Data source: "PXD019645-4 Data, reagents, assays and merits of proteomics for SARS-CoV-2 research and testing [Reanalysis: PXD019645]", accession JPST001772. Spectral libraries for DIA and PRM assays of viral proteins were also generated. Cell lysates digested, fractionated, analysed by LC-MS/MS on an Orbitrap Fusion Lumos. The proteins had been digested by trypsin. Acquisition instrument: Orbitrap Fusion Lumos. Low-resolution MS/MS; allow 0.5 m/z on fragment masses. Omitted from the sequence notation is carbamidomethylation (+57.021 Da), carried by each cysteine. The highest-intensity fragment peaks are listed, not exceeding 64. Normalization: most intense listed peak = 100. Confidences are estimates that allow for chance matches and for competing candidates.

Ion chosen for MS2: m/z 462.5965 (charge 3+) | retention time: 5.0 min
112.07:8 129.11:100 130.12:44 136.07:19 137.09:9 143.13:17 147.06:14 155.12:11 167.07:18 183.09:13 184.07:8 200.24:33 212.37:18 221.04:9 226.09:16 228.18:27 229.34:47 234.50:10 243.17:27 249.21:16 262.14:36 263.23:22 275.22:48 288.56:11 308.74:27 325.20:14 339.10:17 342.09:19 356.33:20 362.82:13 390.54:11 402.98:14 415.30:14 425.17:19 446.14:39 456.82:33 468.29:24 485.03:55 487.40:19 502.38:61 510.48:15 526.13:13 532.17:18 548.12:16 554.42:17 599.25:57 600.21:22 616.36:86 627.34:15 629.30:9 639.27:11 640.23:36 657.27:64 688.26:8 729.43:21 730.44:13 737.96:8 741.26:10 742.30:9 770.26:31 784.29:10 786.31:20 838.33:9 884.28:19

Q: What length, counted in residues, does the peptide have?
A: 12 amino acid residues.

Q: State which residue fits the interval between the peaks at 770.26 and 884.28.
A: Gap of 114.02 observed, consistent with residue mass 114.04 for asparagine (N).

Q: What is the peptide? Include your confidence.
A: KNLEDGINNLKK
Est. probability: 0.99

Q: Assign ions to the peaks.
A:
y1 147.06
y2 275.22
y4 502.38
y5 616.36
y6 729.43
y7 786.31
y11²⁺ 629.30
b3 356.33
b6 657.27
b7 770.26
b8 884.28
y1-H2O 129.11
b2-NH3 226.09
b4-NH3 468.29
b2 or b4²⁺ 243.17
prec-H2O³⁺ 456.82
y6 iso1 730.44

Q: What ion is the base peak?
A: The peak at m/z 129.11 is y1-H2O: the last residue (K), charge 1+ after loss of water.

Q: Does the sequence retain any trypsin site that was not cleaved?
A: 2, located after K1 and K11.